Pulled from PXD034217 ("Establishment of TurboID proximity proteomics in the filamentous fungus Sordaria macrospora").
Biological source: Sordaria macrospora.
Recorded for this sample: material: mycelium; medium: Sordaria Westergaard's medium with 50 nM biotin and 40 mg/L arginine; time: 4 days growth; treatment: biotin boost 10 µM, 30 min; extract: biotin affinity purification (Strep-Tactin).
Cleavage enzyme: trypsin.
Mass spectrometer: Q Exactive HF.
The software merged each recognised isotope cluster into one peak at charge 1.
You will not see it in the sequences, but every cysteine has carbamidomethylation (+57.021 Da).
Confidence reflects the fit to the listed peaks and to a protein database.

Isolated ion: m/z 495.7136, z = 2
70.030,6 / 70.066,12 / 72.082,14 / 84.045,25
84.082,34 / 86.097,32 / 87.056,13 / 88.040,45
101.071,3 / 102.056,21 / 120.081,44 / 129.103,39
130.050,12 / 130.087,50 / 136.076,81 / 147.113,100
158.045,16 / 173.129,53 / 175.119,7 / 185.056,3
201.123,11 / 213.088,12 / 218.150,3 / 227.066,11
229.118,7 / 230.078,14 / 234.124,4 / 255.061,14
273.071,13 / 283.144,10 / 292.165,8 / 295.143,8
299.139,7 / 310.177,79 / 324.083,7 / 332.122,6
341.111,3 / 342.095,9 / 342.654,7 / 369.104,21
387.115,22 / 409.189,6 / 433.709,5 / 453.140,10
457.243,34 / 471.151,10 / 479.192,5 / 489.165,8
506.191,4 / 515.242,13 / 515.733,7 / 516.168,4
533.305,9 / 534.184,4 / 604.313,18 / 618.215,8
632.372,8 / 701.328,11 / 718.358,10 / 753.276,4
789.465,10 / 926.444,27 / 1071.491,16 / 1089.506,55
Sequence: [+27.9949]-EDNFFYK
ID confidence: highly likely, 85%
Other contenders: none of these [less likely, 15%]
Modifications: formylation on the N-terminus | Bond coverage: 6 of 6 | Taxon: Sordaria macrospora | Precursor neutral mass: 989.413 Da
Identified fragments:
84.045,imm(E-H2O)
84.082,imm(K-NH3)
87.056,imm(N)
88.040,imm(D)
102.056,imm(E)
120.081,imm(F)
129.103,y1-H2O
130.050,a1
130.087,y1-NH3
136.076,imm(Y)
147.113,y1
158.045,b1
230.078,int(DN)
255.061,b2-H2O
273.071,b2
292.165,y2-H2O
295.143,int(FF)
310.177,y2
369.104,b3-H2O
387.115,b3
409.189,int(NFF)
457.243,y3
506.191,a4
534.184,b4
604.313,y4
701.328,y5-NH3
718.358,y5